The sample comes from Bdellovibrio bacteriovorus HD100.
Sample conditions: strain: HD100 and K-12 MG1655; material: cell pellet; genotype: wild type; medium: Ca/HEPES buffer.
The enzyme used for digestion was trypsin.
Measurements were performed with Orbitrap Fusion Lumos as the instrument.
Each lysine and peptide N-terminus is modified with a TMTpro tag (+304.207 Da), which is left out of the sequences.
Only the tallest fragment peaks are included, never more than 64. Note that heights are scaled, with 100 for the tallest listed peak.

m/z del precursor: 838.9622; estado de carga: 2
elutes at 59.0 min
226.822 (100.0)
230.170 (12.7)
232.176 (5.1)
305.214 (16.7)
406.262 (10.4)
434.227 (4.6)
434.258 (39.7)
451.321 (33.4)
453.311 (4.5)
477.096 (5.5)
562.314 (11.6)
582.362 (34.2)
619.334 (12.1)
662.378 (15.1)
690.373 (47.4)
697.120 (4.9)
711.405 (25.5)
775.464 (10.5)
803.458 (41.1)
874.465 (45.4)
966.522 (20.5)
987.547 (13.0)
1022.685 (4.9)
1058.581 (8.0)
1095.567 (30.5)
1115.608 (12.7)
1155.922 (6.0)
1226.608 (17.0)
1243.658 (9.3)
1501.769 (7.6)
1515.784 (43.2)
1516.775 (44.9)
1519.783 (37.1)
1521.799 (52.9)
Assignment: EQGAIYEMK
Chance of being right: 0.99
Other candidates: nothing close
Modified residues: only the fixed ones; Calculated mass: 1675.9100 Da; Error: -0.1 ppm; Intensity explained: 58%; Bond coverage: 8 of 8; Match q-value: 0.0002; Protein match: Uncharacterized protein (Bd0075, Q6MRK3); Location: 938-946; Taxon: Bdellovibrio bacteriovorus; Precursor neutral mass: 1675.910 Da; Stretches of unproven order: none
Interpreted peaks:
226.822 (100.0) ?
230.170 (12.7) ?
232.176 (5.1) ?
305.214 (16.7) cleaved tag
406.262 (10.4) a1
434.227 (4.6) ?
434.258 (39.7) b1
451.321 (33.4) y1
453.311 (4.5) ?
477.096 (5.5) ?
562.314 (11.6) b2
582.362 (34.2) y2
619.334 (12.1) b3
662.378 (15.1) a4
690.373 (47.4) b4
697.120 (4.9) ?
711.405 (25.5) y3
775.464 (10.5) a5
803.458 (41.1) b5
874.465 (45.4) y4
966.522 (20.5) b6
987.547 (13.0) y5
1022.685 (4.9) ?
1058.581 (8.0) y6
1095.567 (30.5) b7
1115.608 (12.7) y7
1155.922 (6.0) ?
1226.608 (17.0) b8
1243.658 (9.3) y8
1501.769 (7.6) ?
1515.784 (43.2) ?
1516.775 (44.9) ?
1519.783 (37.1) ?
1521.799 (52.9) ?